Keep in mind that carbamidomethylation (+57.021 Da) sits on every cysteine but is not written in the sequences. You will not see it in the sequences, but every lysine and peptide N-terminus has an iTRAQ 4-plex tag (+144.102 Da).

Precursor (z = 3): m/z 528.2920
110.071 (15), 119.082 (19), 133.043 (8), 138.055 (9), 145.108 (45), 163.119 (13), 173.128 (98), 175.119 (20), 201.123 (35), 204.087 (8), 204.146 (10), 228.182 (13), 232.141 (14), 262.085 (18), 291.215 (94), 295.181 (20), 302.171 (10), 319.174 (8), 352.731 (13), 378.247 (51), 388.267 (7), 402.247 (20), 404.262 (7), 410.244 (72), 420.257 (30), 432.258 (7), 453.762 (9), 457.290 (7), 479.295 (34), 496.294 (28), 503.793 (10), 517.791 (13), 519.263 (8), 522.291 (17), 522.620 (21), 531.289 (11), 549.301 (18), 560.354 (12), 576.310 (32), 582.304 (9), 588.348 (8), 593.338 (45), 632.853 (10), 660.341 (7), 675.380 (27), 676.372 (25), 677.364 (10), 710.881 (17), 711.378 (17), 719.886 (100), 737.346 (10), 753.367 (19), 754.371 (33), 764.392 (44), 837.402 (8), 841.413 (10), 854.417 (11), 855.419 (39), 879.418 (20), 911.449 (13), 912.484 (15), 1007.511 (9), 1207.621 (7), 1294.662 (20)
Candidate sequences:
1. SSIKDSQEEK - 0.99
Modified residues: only the fixed ones | Chemical formula: C58[13C]9H115N16[15N]3O24 | Precursor mass error: -2.1 ppm | Share of listed intensity explained: 39% | Bonds covered: 9 of 9 | Protein: Outer dynein arm-docking complex subunit 2 (Odad2, B2RY50) | Protein's organism: Mus musculus
Annotated peaks: y1 (291.215) | y2 (420.257) | y3 (549.301) | y4 (677.364) | y5 (764.392) | y6 (879.418) | y7^2+ (576.310) | y8^2+ (632.853) | y9^2+ (676.372) | b1 (232.141) | b2 (319.174) | b3 (432.258) | b4^2+ (352.731) | b5^2+ (410.244) | b6^2+ (453.762) | b7^2+ (517.791) | y2-H2O (402.247) | y3-H2O (531.289) | a1 (204.146) | a3 (404.262) | p-H2O^3+ (522.291) | p-NH3^3+ (522.620) | internal-SIKD (588.348) | intact tag (145.108)

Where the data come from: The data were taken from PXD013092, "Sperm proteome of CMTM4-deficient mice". Biological source: Mus musculus. Conditions of this sample: material: sperm; itraq mix: Cmtm4 knockout and wild type. The protease used was trypsin. Analysis was carried out on Q Exactive.